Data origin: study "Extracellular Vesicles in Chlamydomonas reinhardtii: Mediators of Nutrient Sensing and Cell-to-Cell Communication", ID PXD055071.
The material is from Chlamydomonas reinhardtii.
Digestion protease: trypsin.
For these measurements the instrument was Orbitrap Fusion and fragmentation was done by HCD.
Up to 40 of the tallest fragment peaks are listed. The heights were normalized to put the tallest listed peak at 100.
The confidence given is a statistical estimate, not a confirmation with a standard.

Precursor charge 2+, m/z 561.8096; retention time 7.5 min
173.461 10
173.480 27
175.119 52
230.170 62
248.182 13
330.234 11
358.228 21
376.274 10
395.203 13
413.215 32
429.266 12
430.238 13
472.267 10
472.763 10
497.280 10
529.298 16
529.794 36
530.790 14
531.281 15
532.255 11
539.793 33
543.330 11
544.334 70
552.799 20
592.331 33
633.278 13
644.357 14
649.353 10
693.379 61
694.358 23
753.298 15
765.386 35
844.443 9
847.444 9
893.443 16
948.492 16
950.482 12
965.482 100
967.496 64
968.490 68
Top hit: (tmt)-QAYTPGTR (0.99)
Modified residues: a TMT 6/10/11-plex tag on the N-terminus
Chemical formula: C46[13C]4H80N13[15N]O15
From protein: Large ribosomal subunit protein uL2c (rpl2, Q8HTL2)
Organism: Chlamydomonas reinhardtii
Precursor neutral mass: 1121.605 Da
Peptide ends: one end was not made by the enzyme
Order taken from the database: P5-G6
What each peak is: y1+ 175.119; tag ion 230.170; a1+ 330.234; b1+ 358.228; y4-NH3+ 413.215; b2+ 429.266; y4+ 430.238; y5+ 531.281; p-H2O++ 552.799; b3+ 592.331; b4+ 693.379; y6+ 694.358; y7+ 765.386; b6+ 847.444; b7+ 948.492